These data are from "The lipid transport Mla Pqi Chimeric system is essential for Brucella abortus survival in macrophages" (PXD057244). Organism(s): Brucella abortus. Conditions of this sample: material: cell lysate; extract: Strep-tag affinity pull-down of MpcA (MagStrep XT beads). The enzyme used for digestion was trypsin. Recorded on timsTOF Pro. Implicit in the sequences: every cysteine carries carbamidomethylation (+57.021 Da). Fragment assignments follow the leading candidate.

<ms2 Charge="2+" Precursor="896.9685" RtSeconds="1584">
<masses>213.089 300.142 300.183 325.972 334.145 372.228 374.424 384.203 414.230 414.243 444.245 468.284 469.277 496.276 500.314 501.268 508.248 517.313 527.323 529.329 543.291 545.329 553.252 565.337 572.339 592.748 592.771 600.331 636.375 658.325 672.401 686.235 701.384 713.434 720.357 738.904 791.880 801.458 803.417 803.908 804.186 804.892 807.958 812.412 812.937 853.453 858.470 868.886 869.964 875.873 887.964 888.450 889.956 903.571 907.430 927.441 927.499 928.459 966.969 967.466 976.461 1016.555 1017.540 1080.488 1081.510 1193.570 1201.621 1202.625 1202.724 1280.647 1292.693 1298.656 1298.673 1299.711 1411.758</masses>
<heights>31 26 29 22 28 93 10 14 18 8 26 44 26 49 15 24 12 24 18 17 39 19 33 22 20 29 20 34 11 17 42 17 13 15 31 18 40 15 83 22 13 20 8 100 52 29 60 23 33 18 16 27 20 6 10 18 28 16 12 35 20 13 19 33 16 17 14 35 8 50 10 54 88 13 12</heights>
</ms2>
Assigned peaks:
mz,ion
414.24,y4+
543.29,y5+
658.33,y6+
1080.49,y10+
1193.57,y11+
803.91,y15++
853.45,y16++
372.23,b4+
501.27,b5+
600.33,b6+
444.25,b9++
572.34,a6+
887.96,precursor-H2O++
888.45,precursor-NH3++
ID: SVKGEVISSTFDEPAAR (90%)
Modified residues: none
Molecular formula: C77H125N21O28
Theoretical neutral mass: 1791.9003 Da
Precursor error: +12.3 ppm
Matched intensity: 20%
Protein: Transcription termination factor Rho (rho, Q57AJ4)
Protein positions: 225-241
Taxon: Brucella abortus
Residues the ladder does not order: K3-G4, T10-F11, P14-R17
Likely interfering peptide: GLPDIPGQSAADATKPAGK/2 at m/z 897.47, with b5+ 496.28, y7+ 672.40, y9+ 858.47, y13+ 1201.62, y14+ 1298.67, y15+ 1411.76